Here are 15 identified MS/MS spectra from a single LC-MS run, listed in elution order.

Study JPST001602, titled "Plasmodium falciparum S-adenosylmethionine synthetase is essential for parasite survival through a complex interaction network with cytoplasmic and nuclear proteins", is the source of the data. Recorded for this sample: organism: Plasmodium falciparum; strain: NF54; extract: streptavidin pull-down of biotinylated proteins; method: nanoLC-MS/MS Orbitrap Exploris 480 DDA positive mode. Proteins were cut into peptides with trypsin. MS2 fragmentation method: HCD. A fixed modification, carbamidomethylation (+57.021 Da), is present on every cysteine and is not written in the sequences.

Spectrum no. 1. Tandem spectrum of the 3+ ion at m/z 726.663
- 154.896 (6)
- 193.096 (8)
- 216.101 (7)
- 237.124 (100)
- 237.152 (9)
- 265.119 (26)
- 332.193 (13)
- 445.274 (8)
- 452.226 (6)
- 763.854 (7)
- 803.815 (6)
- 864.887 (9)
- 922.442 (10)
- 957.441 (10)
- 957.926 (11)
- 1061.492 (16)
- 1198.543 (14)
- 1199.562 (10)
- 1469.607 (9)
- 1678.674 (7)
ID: TYANDSTNIHGDNNTDLNAK 90%
Modifications: none
Theoretical neutral mass: 2176.9621 Da
Cleavages seen: 7 of 19
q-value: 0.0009
Order not fixed by the main ion series: T1-Y2, A3-N4, D5-S6, T7-I9, G11-D16, N18-K20
Labelled peaks: a2+ (237.12), b2+ (265.12), y10+ (1061.49), y11+ (1198.54), y3+ (332.19), y18++ (957.44), y16++ (864.89), y4+ (445.27), y14++ (763.85)

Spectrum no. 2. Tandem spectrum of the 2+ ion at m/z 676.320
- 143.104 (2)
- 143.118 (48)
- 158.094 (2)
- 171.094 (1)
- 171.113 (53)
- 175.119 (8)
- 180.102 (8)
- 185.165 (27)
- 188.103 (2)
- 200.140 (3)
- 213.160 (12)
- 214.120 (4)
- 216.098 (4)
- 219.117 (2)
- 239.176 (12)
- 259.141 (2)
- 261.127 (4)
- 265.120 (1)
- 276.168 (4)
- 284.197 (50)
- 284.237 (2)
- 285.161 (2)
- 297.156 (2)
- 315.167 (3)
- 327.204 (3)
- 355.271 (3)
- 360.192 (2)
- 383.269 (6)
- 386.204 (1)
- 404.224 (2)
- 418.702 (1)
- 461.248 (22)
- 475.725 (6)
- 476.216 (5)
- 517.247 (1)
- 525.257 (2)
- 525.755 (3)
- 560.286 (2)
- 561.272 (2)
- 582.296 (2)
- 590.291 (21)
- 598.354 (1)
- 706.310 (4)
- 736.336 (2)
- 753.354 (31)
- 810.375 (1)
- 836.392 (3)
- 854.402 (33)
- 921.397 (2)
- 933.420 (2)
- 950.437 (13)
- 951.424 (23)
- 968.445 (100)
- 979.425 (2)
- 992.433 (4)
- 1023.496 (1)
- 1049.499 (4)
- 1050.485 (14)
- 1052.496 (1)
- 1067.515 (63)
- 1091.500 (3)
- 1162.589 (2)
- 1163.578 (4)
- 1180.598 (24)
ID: IM(+15.99)VANTPMDTDK 90%
Modifications: oxidation on M2
Theoretical neutral mass: 1350.6159 Da
Cleavages seen: 4 of 11
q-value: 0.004
Order not fixed by the main ion series: I1-M2, N5-T6, P7-K12
Labelled peaks: b2+ (261.13), y9+ (992.43), y6+ (706.31), y10+ (1091.50), y8+ (921.40), b3+ (360.19)
Further peaks fit a co-eluting peptide: AVIVNTYEGQTR/2 at m/z 675.86, with b2+ (171.11), y1+ (175.12), y2+ (276.17), b3+ (284.20), y3+ (404.22), y4+ (461.25), y5+ (590.29), b6+ (598.35), y6+ (753.35), y7+ (854.40), y8+ (968.45), y9+ (1067.52), y10+ (1180.60)

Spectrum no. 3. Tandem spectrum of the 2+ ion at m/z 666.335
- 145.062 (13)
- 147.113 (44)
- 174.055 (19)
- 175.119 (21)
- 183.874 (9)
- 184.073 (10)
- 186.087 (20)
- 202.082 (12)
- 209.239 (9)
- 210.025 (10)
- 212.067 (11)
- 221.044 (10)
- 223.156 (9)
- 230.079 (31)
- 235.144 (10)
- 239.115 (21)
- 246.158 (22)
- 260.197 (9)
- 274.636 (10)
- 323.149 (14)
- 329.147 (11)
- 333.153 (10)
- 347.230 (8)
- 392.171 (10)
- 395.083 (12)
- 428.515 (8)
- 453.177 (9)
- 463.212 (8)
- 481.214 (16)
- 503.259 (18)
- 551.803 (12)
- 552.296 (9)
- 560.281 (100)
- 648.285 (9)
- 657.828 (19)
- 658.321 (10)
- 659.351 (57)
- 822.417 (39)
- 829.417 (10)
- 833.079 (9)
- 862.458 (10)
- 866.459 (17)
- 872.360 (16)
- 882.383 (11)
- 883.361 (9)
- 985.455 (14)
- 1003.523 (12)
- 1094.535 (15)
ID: NDVHNEYISIK 99%
Modifications: none
Theoretical neutral mass: 1330.6517 Da
Cleavages seen: 7 of 10
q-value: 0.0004
Order not fixed by the main ion series: N1-D2, N5-Y7
Labelled peaks: y1+ (147.11), b2+ (230.08), p-NH3++ (657.83), y7+ (866.46), b7+ (872.36), b8+ (985.46), a2+ (202.08), y9++ (551.80), y8+ (1003.52), b2-H2O+ (212.07), b3+ (329.15), y2+ (260.20), y3+ (347.23)

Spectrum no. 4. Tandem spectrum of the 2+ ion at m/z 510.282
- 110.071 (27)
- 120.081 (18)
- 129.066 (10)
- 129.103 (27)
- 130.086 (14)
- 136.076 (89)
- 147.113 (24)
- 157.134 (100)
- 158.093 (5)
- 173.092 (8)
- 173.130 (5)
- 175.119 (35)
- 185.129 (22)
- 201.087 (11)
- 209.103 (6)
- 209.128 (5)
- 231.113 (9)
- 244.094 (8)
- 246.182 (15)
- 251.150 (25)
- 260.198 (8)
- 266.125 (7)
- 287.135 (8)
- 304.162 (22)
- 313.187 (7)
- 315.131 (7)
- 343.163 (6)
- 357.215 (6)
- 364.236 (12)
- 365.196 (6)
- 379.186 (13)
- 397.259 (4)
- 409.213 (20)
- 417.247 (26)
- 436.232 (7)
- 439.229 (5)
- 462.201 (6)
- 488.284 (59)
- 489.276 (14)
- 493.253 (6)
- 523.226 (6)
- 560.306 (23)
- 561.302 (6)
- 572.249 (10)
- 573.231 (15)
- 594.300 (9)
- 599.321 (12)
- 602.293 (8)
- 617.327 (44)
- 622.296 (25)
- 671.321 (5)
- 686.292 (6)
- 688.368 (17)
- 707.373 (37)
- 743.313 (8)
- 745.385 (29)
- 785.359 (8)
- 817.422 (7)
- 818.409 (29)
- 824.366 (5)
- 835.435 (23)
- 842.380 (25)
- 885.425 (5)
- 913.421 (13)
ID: AIQFANEVK 99%
Modifications: none
Theoretical neutral mass: 1018.5447 Da
Cleavages seen: 5 of 8
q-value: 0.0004
Order not fixed by the main ion series: A1-I2, A5-E7
Labelled peaks: a2+ (157.13), y6+ (707.37), y7-NH3+ (818.41), y1-H2O+ (129.10), y1+ (147.11), y7+ (835.44), y5+ (560.31), b2+ (185.13), y7-H2O++ (409.21), imm F (120.08), y2+ (246.18), y1-NH3+ (130.09), int(ANE) (315.13), b3+ (313.19), y7-H2O+ (817.42), y3-H2O+ (357.22), int(FANE) (462.20), int(NEV) (343.16)

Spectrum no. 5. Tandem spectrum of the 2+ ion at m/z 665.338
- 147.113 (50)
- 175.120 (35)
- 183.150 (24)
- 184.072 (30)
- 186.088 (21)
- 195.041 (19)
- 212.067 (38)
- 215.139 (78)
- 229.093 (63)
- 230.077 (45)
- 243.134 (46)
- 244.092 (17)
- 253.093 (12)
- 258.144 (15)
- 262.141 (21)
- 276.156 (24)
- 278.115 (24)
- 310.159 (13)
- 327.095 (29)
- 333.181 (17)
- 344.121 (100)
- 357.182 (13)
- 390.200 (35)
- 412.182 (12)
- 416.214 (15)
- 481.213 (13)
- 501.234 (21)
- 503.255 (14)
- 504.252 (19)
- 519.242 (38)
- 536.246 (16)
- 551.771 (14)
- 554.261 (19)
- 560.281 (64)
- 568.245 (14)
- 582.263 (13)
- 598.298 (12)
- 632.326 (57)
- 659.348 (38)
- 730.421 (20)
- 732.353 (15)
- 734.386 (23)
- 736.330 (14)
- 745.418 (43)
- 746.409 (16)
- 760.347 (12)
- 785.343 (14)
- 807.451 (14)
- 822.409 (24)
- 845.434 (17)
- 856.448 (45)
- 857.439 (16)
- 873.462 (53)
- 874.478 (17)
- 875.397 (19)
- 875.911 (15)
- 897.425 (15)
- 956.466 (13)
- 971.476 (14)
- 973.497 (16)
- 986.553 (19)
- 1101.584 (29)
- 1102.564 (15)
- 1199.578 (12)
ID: NNDIQIIENEK 99%
Modifications: none
Theoretical neutral mass: 1328.6572 Da
Cleavages seen: 8 of 10
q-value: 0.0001
Order not fixed by the main ion series: Q5-I6
Labelled peaks: b3+ (344.12), int(IE-CO) (215.14), b2+ (229.09), y5+ (632.33), y7+ (873.46), y1+ (147.11), int(IE) (243.13), y7-NH3+ (856.45), int(ND) (230.08), b2-NH3+ (212.07), y4+ (519.24), y3+ (390.20), y9+ (1101.58), b3-NH3+ (327.10), y2+ (276.16), y4-H2O+ (501.23), y8+ (986.55), int(EN) (244.09), y2-H2O+ (258.14)

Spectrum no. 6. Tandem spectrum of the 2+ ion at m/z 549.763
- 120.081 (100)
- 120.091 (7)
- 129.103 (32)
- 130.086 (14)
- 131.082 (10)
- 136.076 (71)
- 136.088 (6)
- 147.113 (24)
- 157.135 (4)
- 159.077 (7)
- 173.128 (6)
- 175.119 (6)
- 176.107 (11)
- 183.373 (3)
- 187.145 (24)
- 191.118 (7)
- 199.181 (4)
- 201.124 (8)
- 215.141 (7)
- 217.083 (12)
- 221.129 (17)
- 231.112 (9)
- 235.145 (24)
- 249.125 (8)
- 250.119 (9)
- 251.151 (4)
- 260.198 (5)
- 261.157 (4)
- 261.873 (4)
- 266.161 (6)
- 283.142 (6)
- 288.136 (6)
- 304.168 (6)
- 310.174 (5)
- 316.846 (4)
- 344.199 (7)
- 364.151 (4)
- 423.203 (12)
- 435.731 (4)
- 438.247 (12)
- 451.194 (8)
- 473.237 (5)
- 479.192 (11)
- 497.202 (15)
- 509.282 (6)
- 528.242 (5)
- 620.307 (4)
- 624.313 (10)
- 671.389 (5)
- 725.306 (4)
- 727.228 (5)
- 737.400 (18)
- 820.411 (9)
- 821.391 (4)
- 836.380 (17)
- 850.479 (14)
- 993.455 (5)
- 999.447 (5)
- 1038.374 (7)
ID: VYTDFYYK 99%
Modifications: none
Theoretical neutral mass: 1097.5070 Da
Cleavages seen: 6 of 7
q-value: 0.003
Order not fixed by the main ion series: T3-D4
Labelled peaks: imm F (120.08), imm Y (136.08), y1-H2O+ (129.10), a2+ (235.15), y1+ (147.11), y6+ (836.38), y1-NH3+ (130.09), y2+ (310.17), y7+ (999.45), y3+ (473.24), y4+ (620.31), int(TDF) (364.15)
Further peaks fit a co-eluting peptide: FTILDAPGHK/2 at m/z 549.80, with b2+ (249.13), y4+ (438.25), y5+ (509.28), y6+ (624.31), y8+ (850.48)

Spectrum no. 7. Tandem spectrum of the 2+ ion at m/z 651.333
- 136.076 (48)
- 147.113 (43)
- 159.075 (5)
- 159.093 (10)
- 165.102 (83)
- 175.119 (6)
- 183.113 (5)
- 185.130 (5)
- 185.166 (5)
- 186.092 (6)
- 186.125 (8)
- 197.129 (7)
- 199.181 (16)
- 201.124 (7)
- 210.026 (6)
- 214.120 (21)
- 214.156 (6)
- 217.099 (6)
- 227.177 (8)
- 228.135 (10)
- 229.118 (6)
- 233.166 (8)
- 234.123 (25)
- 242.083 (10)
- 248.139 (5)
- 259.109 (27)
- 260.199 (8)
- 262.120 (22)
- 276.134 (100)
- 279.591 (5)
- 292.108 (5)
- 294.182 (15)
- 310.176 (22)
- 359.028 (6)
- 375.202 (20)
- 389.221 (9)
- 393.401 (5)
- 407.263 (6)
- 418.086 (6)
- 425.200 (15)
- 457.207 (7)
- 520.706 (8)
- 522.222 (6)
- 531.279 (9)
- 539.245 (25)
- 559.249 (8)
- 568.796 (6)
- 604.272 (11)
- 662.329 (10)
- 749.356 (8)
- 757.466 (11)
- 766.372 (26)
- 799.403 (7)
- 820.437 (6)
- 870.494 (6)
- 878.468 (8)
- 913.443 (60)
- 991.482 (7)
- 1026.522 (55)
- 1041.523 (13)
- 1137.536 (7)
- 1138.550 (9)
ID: FQIFNINDYK 99%
Modifications: none
Theoretical neutral mass: 1300.6452 Da
Cleavages seen: 7 of 9
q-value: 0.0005
Order not fixed by the main ion series: F1-Q2, N5-I6
Labelled peaks: b2+ (276.13), y7+ (913.44), y8+ (1026.52), imm Y (136.08), y1+ (147.11), b2-NH3+ (259.11), y6+ (766.37), y4+ (539.25), int(FN-CO) (234.12), y2+ (310.18), int(FN) (262.12), int(IFN) (375.20), y3+ (425.20), int(NI) (228.14), b9-H2O+ 13C (1138.55), b3+ (389.22), y6-NH3+ (749.36), b9-H2O+ (1137.54), int(NIND) (457.21), y4-NH3+ (522.22), y9-H2O++ (568.80), a2+ (248.14)

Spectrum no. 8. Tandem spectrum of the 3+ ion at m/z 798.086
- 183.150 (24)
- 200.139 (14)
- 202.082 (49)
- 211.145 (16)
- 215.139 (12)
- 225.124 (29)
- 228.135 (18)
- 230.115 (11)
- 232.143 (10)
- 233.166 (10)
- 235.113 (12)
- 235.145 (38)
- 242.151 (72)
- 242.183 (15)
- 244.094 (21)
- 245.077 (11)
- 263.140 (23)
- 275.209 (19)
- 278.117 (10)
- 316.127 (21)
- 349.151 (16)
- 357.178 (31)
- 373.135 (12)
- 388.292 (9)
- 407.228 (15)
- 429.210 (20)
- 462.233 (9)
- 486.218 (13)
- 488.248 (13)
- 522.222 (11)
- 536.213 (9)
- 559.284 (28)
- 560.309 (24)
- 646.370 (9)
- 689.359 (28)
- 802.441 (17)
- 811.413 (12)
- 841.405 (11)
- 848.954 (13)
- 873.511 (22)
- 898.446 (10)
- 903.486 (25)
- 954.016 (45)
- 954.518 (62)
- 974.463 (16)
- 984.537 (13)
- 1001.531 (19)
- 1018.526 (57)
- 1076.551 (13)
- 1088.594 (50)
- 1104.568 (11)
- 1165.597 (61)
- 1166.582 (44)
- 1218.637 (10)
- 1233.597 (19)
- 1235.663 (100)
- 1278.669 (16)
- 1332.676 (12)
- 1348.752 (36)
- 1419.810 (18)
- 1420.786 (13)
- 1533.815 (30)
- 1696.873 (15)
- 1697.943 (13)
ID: LQDEPLYNAIFSQNLEEIKK 99%
Modifications: none
Theoretical neutral mass: 2391.2322 Da
Cleavages seen: 13 of 19
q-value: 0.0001
Order not fixed by the main ion series: L1-Q2, P5-L6, S12-Q13, N14-L15
Labelled peaks: y10+ (1235.66), b2+ (242.15), y16++ 13C (954.52), y17++ (1018.53), y9+ (1088.59), y16++ (954.02), y11+ (1348.75), b3+ (357.18), y13+ (1533.82), b2-NH3+ (225.12), int(PLYNA) (559.28), int(PL-CO) (183.15), y7+ (873.51), int(QD) (244.09), y2+ (275.21), int(NL) (228.14), y12+ (1419.81), int(PL) (211.15), int(YNA) (349.15), y14+ (1696.87), int(NL-CO) (200.14), y14++ (848.95), y8-NH3+ (984.54), b4+ (486.22), int(PLYN) (488.25), int(QDE) (373.14), b7-H2O+ (841.41), int(DE) (245.08), y10-NH3+ (1218.64), y5+ (646.37), y3+ (388.29), int(LYNA) (462.23)
Further peaks fit a co-eluting peptide: VYVELQELVMDEK/2 at m/z 797.91, with b2+ (263.14), y4+ (522.22), y9+ (1104.57), y10+ (1233.60), y11+ (1332.68)

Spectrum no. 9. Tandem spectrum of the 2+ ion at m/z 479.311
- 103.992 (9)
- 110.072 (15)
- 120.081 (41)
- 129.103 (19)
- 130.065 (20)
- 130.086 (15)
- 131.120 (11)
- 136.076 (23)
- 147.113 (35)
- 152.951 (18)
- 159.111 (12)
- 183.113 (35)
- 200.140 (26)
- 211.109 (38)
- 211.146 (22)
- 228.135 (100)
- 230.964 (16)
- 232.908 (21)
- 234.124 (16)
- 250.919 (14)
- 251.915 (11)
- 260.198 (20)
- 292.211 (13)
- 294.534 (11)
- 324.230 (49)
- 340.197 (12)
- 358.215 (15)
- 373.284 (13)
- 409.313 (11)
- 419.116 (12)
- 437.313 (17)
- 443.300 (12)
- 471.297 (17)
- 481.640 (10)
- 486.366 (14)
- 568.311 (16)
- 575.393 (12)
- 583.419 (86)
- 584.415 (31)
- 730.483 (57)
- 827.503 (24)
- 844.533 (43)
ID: LNFPLLIK 99%
Modifications: none
Theoretical neutral mass: 956.6059 Da
Cleavages seen: 7 of 7
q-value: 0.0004
Order not fixed by the main ion series: none
Labelled peaks: b2+ (228.14), y5+ (583.42), y6+ (730.48), int(PLL) (324.23), y7+ (844.53), imm F (120.08), b2-NH3+ (211.11), y1+ (147.11), a2+ (200.14), y7-NH3+ (827.50), int(PL) (211.15), y2+ (260.20), y1-H2O+ (129.10), int(PLLI) (437.31), int(FPLL) (471.30), b5-NH3+ (568.31), int(FPL) (358.22), y1-NH3+ (130.09), y4+ (486.37), y5++ (292.21), y3+ (373.28)

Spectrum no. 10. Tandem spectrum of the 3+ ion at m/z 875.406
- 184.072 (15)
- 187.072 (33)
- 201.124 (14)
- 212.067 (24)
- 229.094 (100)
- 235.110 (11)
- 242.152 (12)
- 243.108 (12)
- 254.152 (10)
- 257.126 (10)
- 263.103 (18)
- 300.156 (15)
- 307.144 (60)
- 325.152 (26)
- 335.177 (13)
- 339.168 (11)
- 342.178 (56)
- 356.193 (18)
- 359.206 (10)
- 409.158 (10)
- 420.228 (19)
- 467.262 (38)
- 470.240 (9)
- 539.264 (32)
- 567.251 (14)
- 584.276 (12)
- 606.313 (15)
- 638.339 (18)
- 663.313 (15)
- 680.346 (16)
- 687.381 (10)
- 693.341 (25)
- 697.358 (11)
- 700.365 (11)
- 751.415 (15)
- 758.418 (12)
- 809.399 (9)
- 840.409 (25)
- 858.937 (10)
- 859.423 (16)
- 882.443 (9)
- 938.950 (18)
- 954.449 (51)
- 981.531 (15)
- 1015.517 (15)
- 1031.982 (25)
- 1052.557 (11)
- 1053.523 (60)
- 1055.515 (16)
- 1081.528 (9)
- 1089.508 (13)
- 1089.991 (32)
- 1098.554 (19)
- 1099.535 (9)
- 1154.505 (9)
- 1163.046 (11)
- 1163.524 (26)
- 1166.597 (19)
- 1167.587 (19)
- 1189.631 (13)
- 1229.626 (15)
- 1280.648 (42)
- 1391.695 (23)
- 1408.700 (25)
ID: EGIFDGECGDQLNHAVMLVGFGMK 99%
Modifications: only the fixed ones
Theoretical neutral mass: 2623.1869 Da
Cleavages seen: 14 of 23
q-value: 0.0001
Order not fixed by the main ion series: E1-G2, G6-E7, G9-N13, G20-F21, G22-K24
Labelled peaks: b2+ (187.07), y5+ (539.26), y19++ (1031.98), y17++ (938.95), int(QLN) (356.19), y6+ (638.34), y7+ (751.42), b3+ (300.16), y9+ (981.53), y11+ (1189.63), y20++ (1089.51), y3+ (335.18), y10+ (1052.56), y21++ (1163.05), y13-NH3++ (700.37), y16++ (858.94), y21-NH3++ (1154.51), y8+ (882.44)
Further peaks fit a co-eluting peptide: NNLQNLVNFSWICK/2 at m/z 875.44, with b2+ (229.09), y2+ (307.14), b3+ (342.18), y3+ (420.23), b4+ (470.24), y4+ (606.31), y5+ (693.34), y6+ (840.41), y7+ (954.45), y8+ (1053.52), y10+ (1280.65), y11+ (1408.70)

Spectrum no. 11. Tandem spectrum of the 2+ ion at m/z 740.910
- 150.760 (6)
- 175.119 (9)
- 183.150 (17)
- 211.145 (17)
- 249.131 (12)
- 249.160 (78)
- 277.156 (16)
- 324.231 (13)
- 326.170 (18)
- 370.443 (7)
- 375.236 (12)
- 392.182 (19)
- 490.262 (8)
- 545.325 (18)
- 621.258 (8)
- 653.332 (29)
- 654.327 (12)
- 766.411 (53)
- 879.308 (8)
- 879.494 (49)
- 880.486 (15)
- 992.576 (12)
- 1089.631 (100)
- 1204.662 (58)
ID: YIDPLLLYDISR 99%
Modifications: none
Theoretical neutral mass: 1479.7973 Da
Cleavages seen: 9 of 11
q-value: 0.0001
Order not fixed by the main ion series: Y1-I2, I10-S11
Labelled peaks: y9+ (1089.63), a2+ (249.16), y10+ (1204.66), y6+ (766.41), y7+ (879.49), y5+ (653.33), b3+ (392.18), int(IDP) (326.17), y9++ (545.33), int(PL-CO) (183.15), int(PL) (211.15), b2+ (277.16), int(PLL) (324.23), y3+ (375.24), y8+ (992.58), y1+ (175.12), y4+ (490.26)

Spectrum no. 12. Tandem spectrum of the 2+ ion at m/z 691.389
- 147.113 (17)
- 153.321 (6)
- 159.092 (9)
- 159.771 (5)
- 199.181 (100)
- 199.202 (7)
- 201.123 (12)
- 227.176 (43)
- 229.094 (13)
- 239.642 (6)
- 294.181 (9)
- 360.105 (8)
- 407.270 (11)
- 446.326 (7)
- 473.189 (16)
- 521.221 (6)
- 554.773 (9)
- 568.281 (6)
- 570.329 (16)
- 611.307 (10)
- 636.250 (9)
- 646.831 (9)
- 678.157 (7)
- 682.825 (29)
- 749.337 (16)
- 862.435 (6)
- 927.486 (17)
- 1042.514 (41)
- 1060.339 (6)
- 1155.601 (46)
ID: LLIDDELYLFK 99%
Modifications: none
Theoretical neutral mass: 1380.7541 Da
Cleavages seen: 7 of 10
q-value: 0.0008
Order not fixed by the main ion series: D5-L7
Labelled peaks: a2+ (199.18), y9+ (1155.60), b2+ (227.18), y8+ (1042.51), y7+ (927.49), y1+ (147.11), y4+ (570.33), int(IDDE) (473.19), y3+ (407.27), y2+ (294.18), int(DDE) (360.11)

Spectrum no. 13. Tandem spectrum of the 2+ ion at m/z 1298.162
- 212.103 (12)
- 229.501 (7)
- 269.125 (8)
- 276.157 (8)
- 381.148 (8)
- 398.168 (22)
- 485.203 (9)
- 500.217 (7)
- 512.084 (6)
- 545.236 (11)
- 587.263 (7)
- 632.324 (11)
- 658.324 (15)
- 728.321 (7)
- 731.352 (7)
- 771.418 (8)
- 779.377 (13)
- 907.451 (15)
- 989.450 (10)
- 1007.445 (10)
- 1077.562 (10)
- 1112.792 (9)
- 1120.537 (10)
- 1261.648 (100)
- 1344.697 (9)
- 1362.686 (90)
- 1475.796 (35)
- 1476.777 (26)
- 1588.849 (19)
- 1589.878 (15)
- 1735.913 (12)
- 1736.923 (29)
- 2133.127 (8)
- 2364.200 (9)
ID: IDFSPNGEFLITPSGIQFEQVEK 90%
Modifications: none
Theoretical neutral mass: 2594.2904 Da
Cleavages seen: 10 of 22
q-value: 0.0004
Order not fixed by the main ion series: I1-S4, P5-E8, P13-S14, G15-I16, Q17-F18, E19-V21, E22-K23
Labelled peaks: y11+ (1261.65), y12+ (1362.69), y13+ (1475.80), int(PNGE) (398.17), y14+ (1588.85), int(PNGEFL) (658.32), y7+ (907.45), y15+ (1735.91), int(PN) (212.10), int(PNGEF) (545.24), y5+ (632.32), b9+ (1007.45), b10+ (1120.54), b9-H2O+ (989.45), y9+ (1077.56), y12-H2O+ (1344.70), y2+ (276.16), int(PNG) (269.13), y19+ (2133.13)

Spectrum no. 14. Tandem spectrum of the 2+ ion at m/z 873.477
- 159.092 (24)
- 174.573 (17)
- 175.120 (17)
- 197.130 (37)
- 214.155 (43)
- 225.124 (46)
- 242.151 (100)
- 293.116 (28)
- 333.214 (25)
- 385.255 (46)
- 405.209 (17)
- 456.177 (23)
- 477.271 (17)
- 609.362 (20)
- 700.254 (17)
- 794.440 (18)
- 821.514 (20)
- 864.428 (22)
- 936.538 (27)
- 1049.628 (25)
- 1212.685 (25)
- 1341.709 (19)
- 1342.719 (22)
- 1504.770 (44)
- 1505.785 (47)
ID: IQYEYLDIVYLSVK 99%
Modifications: none
Theoretical neutral mass: 1744.9287 Da
Cleavages seen: 8 of 13
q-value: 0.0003
Order not fixed by the main ion series: I1-Q2, I8-V9, Y10-L11, S12-K14
Labelled peaks: b2+ (242.15), y12+ 13C (1505.79), b2-NH3+ (225.12), y12+ (1504.77), a2+ (214.16), y8+ (936.54), y10+ (1212.69), y9+ (1049.63), y3+ (333.21), int(YEY) (456.18), y11+ 13C (1342.72), y7+ (821.51), y5+ (609.36), y11+ (1341.71), b3+ (405.21)

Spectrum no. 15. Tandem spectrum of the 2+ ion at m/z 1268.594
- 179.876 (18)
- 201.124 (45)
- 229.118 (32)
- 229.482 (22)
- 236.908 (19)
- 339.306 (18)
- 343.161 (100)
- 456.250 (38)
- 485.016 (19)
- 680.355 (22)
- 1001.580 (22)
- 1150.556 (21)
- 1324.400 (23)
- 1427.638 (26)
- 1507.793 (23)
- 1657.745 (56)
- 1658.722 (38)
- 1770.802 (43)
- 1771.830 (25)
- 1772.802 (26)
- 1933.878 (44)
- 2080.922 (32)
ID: DINIFYIDDNYNENLFNMIR 90%
Modifications: none
Theoretical neutral mass: 2535.1740 Da
Cleavages seen: 8 of 19
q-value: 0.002
Order not fixed by the main ion series: D1-I2, D8-Y11, N12-L15, F16-R20
Labelled peaks: b3+ (343.16), y13+ (1657.75), a2+ (201.12), y15+ (1933.88), y14+ (1770.80), b4+ (456.25), b2+ (229.12), y16+ (2080.92), y5+ (680.36), y9+ (1150.56)